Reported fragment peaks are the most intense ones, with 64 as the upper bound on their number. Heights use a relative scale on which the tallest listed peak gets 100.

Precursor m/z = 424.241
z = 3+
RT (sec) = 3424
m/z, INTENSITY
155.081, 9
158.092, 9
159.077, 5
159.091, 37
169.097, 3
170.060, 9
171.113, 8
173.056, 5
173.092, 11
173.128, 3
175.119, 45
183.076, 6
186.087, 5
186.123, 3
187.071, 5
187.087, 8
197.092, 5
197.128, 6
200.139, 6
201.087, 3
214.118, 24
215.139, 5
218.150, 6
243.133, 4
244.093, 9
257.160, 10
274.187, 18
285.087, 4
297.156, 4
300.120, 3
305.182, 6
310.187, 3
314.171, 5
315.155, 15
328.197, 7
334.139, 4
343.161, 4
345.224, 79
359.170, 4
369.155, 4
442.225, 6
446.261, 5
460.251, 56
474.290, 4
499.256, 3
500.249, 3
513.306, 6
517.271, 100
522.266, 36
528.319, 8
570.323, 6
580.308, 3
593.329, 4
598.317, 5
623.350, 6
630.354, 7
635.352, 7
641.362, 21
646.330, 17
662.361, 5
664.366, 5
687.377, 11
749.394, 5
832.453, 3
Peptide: AKLEAAGLGDAVR
Confidence in the match: high
Other contenders: -
Share of listed intensity explained: 61%
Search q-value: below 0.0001
Protein match: NADP-dependent malic enzyme (maeB, Q5LWG9)
Organism: Ruegeria pomeroyi
Observed mass: 1269.701 Da
Order not fixed by the main ion series: A1-K2, L3-A5
Peak assignments: 158.092 = y1-NH3 | 159.077 = int DA-CO | 171.113 = int GL | 173.056 = int GD | 173.092 = int EA-CO | 175.119 = y1 | 183.076 = int EA-H2O | 187.071 = int DA | 200.139 = b2 | 201.087 = int EA | 215.139 = int LE-CO | 243.133 = int LE | 244.093 = int GDA | 257.160 = y2-NH3 | 274.187 = y2 | 314.171 = int LEA | 328.197 = y3-NH3 | 343.161 = int GLGD | 345.224 = y3 | 460.251 = y4 | 500.249 = y5-NH3 | 513.306 = b5 | 517.271 = y5 | 623.350 = b7-H2O | 630.354 = y6 | 641.362 = b7 | 687.377 = y7

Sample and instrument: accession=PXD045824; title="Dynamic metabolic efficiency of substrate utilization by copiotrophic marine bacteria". The study covers Alteromonas macleodii and Ruegeria pomeroyi DSS-3. The sample: strain: DSS-3; material: cells; medium: glucose + acetate. Enzymatic digestion was performed using trypsin. The mass spectrometer was Orbitrap Fusion.